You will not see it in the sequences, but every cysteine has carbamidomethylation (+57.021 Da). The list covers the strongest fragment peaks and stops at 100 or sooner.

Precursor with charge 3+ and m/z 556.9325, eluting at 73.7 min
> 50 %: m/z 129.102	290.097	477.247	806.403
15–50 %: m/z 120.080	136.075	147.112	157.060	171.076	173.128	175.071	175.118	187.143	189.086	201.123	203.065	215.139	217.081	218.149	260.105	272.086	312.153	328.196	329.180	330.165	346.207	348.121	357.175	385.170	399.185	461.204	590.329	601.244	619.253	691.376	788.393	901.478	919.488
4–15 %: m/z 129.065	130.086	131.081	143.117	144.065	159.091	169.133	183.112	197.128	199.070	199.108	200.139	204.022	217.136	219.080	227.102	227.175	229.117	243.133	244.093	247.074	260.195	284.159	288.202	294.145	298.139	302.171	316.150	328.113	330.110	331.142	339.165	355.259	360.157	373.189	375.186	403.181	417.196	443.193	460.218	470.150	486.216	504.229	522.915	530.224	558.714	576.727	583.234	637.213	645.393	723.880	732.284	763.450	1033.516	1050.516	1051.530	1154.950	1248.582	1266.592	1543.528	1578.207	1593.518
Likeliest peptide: SDSITN(+0.98)MLDTLMQAK, probability 0.99
Modified residues: deamidation on N6
Monoisotopic mass: 1667.7746 Da
Mass error: +0.6 ppm
Backbone bonds with an ion: 13 of 14
Protein: Steroid 17-alpha-hydroxylase/17,20 lyase (CYP17A1, P05093)
Position in protein: 256-270
Taxon: Homo sapiens
Measured neutral mass: 1667.776 Da
Residues whose order the peaks leave open: S1-D2
Annotation:
147.112  y1+
218.149  y2+
346.207  y3+
477.247  y4+
590.329  y5+
691.376  y6+
806.403  y7+
919.488  y8+
1266.592  y11+
203.065  b2+
290.097  b3+
403.181  b4+
504.229  b5+
619.253  b6+
129.102  y1-H2O+
130.086  y1-NH3+
200.139  y2-H2O+
201.123  y2-NH3+
328.196  y3-H2O+
329.180  y3-NH3+
460.218  y4-NH3+
788.393  y7-H2O+
901.478  y8-H2O+
1248.582  y11-H2O+
272.086  b3-H2O+
385.170  b4-H2O+
486.216  b5-H2O+
601.244  b6-H2O+
732.284  b7-H2O+
175.071  a2+
375.186  a4+
187.143  internal-IT-CO
189.086  internal-TN(+0.98)-CO
197.128  internal-IT-H2O
199.070  internal-TN(+0.98)-H2O
215.139  internal-IT
217.081  internal-TN(+0.98)
219.080  internal-N(+0.98)M-CO
229.117  internal-LD
247.074  internal-N(+0.98)M
260.105  internal-MQ
284.159  internal-SIT-H2O
298.139  internal-DSI-H2O
302.171  internal-SIT
312.153  internal-ITN(+0.98)-H2O
316.150  internal-DSI
330.110  internal-TN(+0.98)M-H2O
330.165  internal-ITN(+0.98)
331.142  internal-MQA
348.121  internal-TN(+0.98)M
360.157  internal-N(+0.98)ML
373.189  internal-LMQ
417.196  internal-DSIT
461.204  internal-ITN(+0.98)M

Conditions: Sample from Homo sapiens. Recorded for this sample: clinical group: histologically normal; time: fetal; material: testis; extract: basic reversed-phase peptide fractionation; method: basic reversed-phase fractionation, LTQ Orbitrap Elite; fraction: 17. Protein cleavage by trypsin. MS2 fragmentation method: HCD.